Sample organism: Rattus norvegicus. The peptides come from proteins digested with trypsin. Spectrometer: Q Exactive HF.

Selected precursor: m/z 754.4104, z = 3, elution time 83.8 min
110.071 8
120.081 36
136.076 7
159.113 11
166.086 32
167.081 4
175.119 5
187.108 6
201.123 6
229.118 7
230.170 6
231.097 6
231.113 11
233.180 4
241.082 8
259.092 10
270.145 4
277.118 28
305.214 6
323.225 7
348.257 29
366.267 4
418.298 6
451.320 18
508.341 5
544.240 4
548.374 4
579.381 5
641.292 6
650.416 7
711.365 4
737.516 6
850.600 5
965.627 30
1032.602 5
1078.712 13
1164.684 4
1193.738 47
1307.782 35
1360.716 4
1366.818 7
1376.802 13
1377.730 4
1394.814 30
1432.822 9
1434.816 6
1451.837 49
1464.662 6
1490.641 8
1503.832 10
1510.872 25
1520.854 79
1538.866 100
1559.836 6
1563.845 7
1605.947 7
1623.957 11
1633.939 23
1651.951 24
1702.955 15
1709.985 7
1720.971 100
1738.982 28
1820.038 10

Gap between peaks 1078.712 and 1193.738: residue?
Gap 115.026: aspartate (D), residue mass 115.027.

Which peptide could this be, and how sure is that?
(tmtpro)-K(tmtpro)LDLDNSGSLSVEEF
Conf.: 99%

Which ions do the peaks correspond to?
120.081 = immonium F, 159.113 = int. SV-CO, 166.086 = y(1), 187.108 = int. SV, 201.123 = int. SL, 229.118 = int. LD, 231.097 = int. EE-CO, 241.082 = int. EE-H2O, 259.092 = int. EE, 277.118 = y(2)-H2O, 305.214 = whole tag, 737.516 = b(1), 850.600 = b(2), 965.627 = b(3), 1078.712 = b(4), 1193.738 = b(5), 1307.782 = b(6), 1366.818 = a(7), 1376.802 = b(7)-H2O, 1394.814 = b(7), 1434.816 = b(8)-NH3, 1451.837 = b(8), 1510.872 = a(9), 1520.854 = b(9)-H2O, 1538.866 = b(9), 1623.957 = a(10), 1633.939 = b(10)-H2O, 1651.951 = b(10), 1720.971 = b(11)-H2O, 1738.982 = b(11), 1820.038 = b(12)-H2O

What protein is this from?
Calcineurin subunit B type 1 (Ppp3r1, P63100), residues 29 to 43; the same sequence is also encoded elsewhere (other genes: 1).

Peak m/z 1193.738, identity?
At m/z 1193.738: b(5), corresponding to the first 5 residues (KLDLD), charge 1+.